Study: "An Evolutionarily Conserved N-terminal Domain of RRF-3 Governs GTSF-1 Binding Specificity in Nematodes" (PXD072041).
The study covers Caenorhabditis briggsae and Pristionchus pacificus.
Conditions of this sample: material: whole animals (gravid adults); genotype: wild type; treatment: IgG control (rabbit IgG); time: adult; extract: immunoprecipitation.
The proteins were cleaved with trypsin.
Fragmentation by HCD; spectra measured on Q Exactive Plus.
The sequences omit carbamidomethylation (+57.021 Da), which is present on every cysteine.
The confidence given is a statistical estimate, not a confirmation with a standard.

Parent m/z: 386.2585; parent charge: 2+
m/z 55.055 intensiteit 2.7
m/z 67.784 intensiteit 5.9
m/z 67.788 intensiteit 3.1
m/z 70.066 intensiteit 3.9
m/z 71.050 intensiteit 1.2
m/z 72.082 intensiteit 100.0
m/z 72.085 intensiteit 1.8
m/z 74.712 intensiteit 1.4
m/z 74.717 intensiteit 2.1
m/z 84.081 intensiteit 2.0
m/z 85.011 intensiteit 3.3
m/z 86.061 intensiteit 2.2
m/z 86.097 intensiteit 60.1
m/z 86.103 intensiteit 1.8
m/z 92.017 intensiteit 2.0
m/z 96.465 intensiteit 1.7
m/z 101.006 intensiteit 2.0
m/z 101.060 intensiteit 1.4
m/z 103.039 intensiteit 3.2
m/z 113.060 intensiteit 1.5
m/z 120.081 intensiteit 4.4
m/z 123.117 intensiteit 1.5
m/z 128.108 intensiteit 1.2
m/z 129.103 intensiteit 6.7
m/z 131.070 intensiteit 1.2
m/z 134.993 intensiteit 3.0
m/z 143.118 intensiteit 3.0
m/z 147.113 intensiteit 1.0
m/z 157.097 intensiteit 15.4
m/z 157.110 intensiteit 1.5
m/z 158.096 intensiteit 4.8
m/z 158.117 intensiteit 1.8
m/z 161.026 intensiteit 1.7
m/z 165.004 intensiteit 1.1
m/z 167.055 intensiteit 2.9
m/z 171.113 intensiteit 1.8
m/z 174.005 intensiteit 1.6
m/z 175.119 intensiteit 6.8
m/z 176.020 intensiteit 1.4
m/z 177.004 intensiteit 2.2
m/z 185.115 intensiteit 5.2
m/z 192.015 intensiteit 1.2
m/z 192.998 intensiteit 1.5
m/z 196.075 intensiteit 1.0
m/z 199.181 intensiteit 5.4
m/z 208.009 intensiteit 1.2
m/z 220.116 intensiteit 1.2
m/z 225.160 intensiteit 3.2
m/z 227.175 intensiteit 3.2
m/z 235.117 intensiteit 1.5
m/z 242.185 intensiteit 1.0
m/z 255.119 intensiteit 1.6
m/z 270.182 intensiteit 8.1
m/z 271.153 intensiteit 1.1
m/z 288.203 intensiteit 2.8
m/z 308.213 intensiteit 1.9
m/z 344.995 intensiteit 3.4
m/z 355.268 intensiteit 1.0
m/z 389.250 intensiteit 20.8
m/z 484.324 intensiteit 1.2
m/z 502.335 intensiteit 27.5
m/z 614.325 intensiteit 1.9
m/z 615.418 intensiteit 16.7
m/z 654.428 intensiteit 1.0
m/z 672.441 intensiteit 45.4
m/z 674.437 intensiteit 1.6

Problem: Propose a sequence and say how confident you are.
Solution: VGLLTLR (near certain)

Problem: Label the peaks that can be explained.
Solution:
72.082: imm(V)
86.097: imm(L/I)
129.103: a2
143.118: GL-28 internal
157.097: b2
157.110: y1-18
171.113: GL internal
175.119: y1
199.181: LL-28 internal
227.175: LL internal
242.185: a3
270.182: b3
288.203: y2
308.213: y5^2
389.250: y3
484.324: y4-18
502.335: y4
615.418: y5
654.428: y6-18
672.441: y6

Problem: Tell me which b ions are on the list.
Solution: b2 and b3.